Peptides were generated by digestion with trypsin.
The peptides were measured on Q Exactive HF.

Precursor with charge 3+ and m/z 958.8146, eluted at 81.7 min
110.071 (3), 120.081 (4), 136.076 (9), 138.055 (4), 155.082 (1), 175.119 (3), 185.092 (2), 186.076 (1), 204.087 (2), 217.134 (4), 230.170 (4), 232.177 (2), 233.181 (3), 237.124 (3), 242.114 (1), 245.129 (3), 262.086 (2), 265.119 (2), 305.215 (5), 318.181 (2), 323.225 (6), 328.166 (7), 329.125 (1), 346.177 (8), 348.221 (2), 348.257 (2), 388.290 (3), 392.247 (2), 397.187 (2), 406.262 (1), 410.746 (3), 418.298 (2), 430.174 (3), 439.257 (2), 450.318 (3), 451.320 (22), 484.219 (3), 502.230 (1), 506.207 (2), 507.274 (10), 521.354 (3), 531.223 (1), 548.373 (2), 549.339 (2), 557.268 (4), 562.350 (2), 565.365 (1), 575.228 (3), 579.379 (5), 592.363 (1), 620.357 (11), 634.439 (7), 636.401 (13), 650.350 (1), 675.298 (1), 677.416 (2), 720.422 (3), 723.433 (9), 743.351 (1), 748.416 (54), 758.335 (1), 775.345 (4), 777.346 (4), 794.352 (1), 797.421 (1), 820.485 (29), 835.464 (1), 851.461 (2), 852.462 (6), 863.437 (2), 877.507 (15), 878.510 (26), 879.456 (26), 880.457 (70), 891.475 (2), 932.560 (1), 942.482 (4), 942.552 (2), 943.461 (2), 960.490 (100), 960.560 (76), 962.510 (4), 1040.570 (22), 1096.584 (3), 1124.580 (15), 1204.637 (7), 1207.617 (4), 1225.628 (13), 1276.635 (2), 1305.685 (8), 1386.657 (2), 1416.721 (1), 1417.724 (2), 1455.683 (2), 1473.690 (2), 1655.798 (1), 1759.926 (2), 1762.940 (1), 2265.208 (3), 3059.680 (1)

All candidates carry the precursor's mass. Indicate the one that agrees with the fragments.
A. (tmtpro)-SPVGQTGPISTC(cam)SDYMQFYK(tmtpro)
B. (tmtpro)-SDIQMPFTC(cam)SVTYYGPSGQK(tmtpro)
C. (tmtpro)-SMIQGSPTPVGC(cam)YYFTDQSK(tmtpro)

Candidate B, (tmtpro)-SDIQMPFTC(cam)SVTYYGPSGQK(tmtpro). Ion types: b and y; matched: 2 for A, 14 for B and 2 for C.

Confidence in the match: confident
Marked peaks: 120.081 imm(F), 136.076 imm(Y), 242.114 GPS internal, 305.215 cleaved tag, 328.166 PFT-H2O internal, 346.177 PFT internal, 392.247 b1+, 410.746 y5++, 439.257 y6++, 451.320 y1+, 506.207 PFTC(cam) internal, 507.274 b2+, 562.350 y2-NH3+, 579.379 y2+, 592.363 a3+, 620.357 b3+, 636.401 y3+, 720.422 a4+, 723.433 y4+, 748.416 b4+, 820.485 y5+, 851.461 a5+, 877.507 y6+, 879.456 b5+, 1040.570 y7+